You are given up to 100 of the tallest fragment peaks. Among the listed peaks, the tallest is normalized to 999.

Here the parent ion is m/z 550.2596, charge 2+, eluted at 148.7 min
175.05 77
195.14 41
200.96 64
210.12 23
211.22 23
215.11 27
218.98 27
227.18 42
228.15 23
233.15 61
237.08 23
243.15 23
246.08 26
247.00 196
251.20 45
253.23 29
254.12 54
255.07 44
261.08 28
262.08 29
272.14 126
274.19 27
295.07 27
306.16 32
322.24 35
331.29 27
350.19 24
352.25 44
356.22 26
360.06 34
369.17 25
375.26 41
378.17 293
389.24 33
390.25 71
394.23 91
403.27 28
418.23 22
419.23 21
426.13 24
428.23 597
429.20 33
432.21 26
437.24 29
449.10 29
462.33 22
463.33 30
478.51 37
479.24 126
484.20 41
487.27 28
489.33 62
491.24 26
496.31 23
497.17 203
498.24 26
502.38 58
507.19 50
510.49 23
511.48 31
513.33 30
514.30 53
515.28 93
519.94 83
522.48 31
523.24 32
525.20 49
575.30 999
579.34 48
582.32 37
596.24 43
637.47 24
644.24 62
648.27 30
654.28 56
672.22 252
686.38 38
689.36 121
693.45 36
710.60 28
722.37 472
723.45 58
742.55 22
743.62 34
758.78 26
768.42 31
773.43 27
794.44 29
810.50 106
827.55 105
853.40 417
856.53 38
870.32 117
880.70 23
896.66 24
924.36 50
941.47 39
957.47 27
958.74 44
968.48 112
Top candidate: MDMFFPGVR
Confidence: 99%
PTMs: none | Formula: C50H74N12O12S2 | Calculated monoisotopic mass: 1098.4991 Da | Explained intensity: 53% | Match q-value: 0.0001
Ions assigned:
175.05 → y1
274.19 → y2
428.23 → y4
575.30 → y5
722.37 → y6
853.40 → y7
968.48 → y8
247.00 → b2
378.17 → b3
525.20 → b4
672.22 → b5
360.06 → b3-H2O
507.19 → b4-H2O
654.28 → b5-H2O
350.19 → a3
497.17 → a4
429.20 → y4 iso1
723.45 → y6 iso1

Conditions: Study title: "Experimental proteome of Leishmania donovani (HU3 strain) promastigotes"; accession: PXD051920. The sample was obtained from Leishmania donovani. Mid-log promastigotes lysed in SDS/urea buffer; S-Trap trypsin digestion or short-run SDS-PAGE in-gel digestion with trypsin or chymotrypsin; C18 desalting; nanoLC (180 min gradient, C18) on LTQ-Orbitrap Velos Pro, top-20 DDA with dynamic exclusion. Sample details: strain: HU3; material: promastigote cells; time: mid-logarithmic growth phase; medium: RPMI with 10% fetal bovine serum and hemin. Enzyme: trypsin. These spectra were measured on LTQ Orbitrap Velos. Low-resolution MS/MS; allow 0.5 m/z on fragment masses.